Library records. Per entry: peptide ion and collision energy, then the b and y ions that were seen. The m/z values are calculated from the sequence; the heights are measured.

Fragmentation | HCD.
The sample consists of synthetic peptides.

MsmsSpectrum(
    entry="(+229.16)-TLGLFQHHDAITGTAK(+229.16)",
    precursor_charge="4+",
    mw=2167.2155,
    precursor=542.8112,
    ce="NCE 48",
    mz=np.array([376.276,501.323,447.313,614.407,639.843,889.534,761.476,640.351,331.218,605.382,444.302,890.551,548.361,1026.593,582.330,706.430,513.800,675.362,426.898,427.237,224.160]),
    height=np.array([100.0,85.0,80.0,69.0,46.0,40.0,31.0,30.0,26.0,22.0,21.0,18.0,13.0,11.0,7.0,7.0,6.0,6.0,4.0,2.0,1.0]),
    assignment=["y1","b3","y2","b4","b9²⁺","b6","b5","y10²⁺","b1","y4","b2","y7","y3","b7","b8²⁺","y5","b7²⁺","b10²⁺","b9³⁺","y10³⁺","y2²⁺"]
)

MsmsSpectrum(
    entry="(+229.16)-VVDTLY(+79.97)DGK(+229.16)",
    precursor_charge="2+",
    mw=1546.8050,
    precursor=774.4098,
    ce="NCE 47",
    mz=np.array([329.239,433.297,543.334,428.307,644.382,376.276,548.324,757.466,791.354,1005.486,1115.522]),
    height=np.array([100.0,84.0,78.0,29.0,20.0,18.0,16.0,8.0,4.0,3.0,2.0]),
    assignment=["b1","y2","b3","b2","b4","y1","y3","b5","y4","y6","b7"]
)

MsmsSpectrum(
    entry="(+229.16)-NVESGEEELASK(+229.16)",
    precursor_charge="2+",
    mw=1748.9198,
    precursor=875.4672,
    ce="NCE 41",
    mz=np.array([344.213,572.324,443.282,463.308,376.276,1103.505,534.345,845.420,974.463,647.429,716.378,659.356,1216.589,776.472,905.514,1178.610,1091.578,1287.627,1307.653]),
    height=np.array([100.0,43.0,38.0,37.0,34.0,31.0,25.0,25.0,25.0,16.0,13.0,12.0,9.0,8.0,7.0,7.0,5.0,5.0,4.0]),
    assignment=["b1","b3","b2","y2","y1","b8","y3","b6","b7","y4","b5","b4","b9","y5","y6","y9","y8","b10","y10"]
)

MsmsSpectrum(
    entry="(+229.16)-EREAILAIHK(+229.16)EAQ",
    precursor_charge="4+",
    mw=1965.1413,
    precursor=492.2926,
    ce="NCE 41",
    mz=np.array([506.803,563.345,471.285,1012.599,414.742,147.076,704.414,828.478,421.585,515.314,358.200,359.213,540.671,841.473,941.562,258.161,322.682,421.240,631.875,1125.683,218.114,583.686]),
    height=np.array([100.0,47.0,43.0,15.0,14.0,11.0,9.0,7.0,6.0,6.0,5.0,4.0,4.0,4.0,4.0,3.0,3.0,3.0,3.0,3.0,2.0,2.0]),
    assignment=["b7²⁺","b8²⁺","b6²⁺","b7","b5²⁺","y1","y4","b5","b9³⁺","b2","b4²⁺","b1","b10³⁺","y5","b6","b2²⁺","b3²⁺","y5²⁺","b9²⁺","b8","y2","b11³⁺"]
)

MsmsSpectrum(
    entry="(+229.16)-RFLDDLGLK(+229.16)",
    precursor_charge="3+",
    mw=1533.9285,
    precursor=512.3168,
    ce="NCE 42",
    mz=np.array([438.742,381.229,376.276,546.381,659.465,489.360,523.795,876.478,193.639,774.492,761.451,267.173,386.271,1046.583,323.716,495.285,889.519,533.340,580.337,646.424,989.562,1002.603]),
    height=np.array([100.0,62.0,56.0,52.0,21.0,17.0,13.0,13.0,11.0,9.0,8.0,6.0,6.0,6.0,4.0,4.0,3.0,2.0,2.0,2.0,2.0,2.0]),
    assignment=["b5²⁺","b4²⁺","y1","y3","y4","y2","b7²⁺","b5","b1²⁺","y5","b4","b2²⁺","b1","b7","b3²⁺","b6²⁺","y6","b2","b8²⁺","b3","b6","y7"]
)

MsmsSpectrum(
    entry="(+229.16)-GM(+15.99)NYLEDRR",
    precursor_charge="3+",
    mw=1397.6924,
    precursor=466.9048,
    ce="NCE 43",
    mz=np.array([166.114,175.119,223.627,287.192,331.220,446.247,548.270,344.690,434.227,483.244,426.222,288.148,575.290]),
    height=np.array([100.0,58.0,30.0,16.0,15.0,7.0,7.0,5.0,5.0,5.0,4.0,3.0,2.0]),
    assignment=["y2²⁺","y1","y3²⁺","b1","y2","y3","b3","y5²⁺","b2","y7²⁺","y6²⁺","y4²⁺","y4"]
)

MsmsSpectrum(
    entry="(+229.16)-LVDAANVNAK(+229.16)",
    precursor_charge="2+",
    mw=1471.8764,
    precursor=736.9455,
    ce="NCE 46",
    mz=np.array([557.350,343.254,628.387,376.276,442.323,699.424,813.467,447.313,561.356,660.424,774.467,845.504,912.535,916.541,1026.578]),
    height=np.array([100.0,73.0,31.0,25.0,21.0,21.0,16.0,14.0,13.0,4.0,2.0,2.0,2.0,2.0,2.0]),
    assignment=["b3","b1","b4","y1","b2","b5","b6","y2","y3","y4","y5","y6","b7","y7","b8"]
)

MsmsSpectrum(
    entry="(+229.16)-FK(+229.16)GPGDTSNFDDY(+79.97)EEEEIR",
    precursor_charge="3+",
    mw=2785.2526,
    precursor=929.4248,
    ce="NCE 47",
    mz=np.array([175.119,288.203,530.813,377.239,546.288,417.246,675.331,396.263,1047.403,367.752,681.875,870.436,734.497,581.337,1060.619,473.300,624.853,1162.430,804.373,812.922,791.518]),
    height=np.array([100.0,87.0,82.0,36.0,26.0,23.0,20.0,15.0,13.0,12.0,12.0,12.0,9.0,8.0,8.0,7.0,7.0,7.0,6.0,5.0,4.0]),
    assignment=["y1","y2","b6²⁺","b1","y4","y3","y5","b3²⁺","y7","b2²⁺","b9²⁺","b12²⁺","b2","b7²⁺","b6","b5²⁺","b8²⁺","y8","y6","b11²⁺","b3"]
)

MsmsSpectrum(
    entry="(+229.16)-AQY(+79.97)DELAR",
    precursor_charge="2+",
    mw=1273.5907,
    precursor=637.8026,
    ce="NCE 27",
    mz=np.array([175.119,488.283,787.323,1100.486,916.365,359.240,1029.449,246.156,301.207,429.266,974.398]),
    height=np.array([100.0,80.0,69.0,44.0,41.0,35.0,31.0,28.0,24.0,7.0,6.0]),
    assignment=["y1","y4","b4","b7","b5","y3","b6","y2","b1","b2","y7"]
)

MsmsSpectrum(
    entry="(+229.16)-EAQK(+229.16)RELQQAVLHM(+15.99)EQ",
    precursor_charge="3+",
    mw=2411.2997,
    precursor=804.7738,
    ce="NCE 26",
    mz=np.array([927.054,870.512,995.584,820.978,423.154,560.213,673.297,785.459,147.076,359.213,721.430,600.859,1027.554,1069.101,1133.623,657.401]),
    height=np.array([100.0,78.5,51.4,34.3,30.0,28.6,15.7,14.3,11.4,5.7,5.7,4.3,4.3,4.3,4.3,2.9]),
    assignment=["b12²⁺","b11²⁺","b13²⁺","b10²⁺","y3","y4","y5","b9²⁺","y1","b1","b8²⁺","b6²⁺","y15²⁺","b14²⁺","b15²⁺","b7²⁺"]
)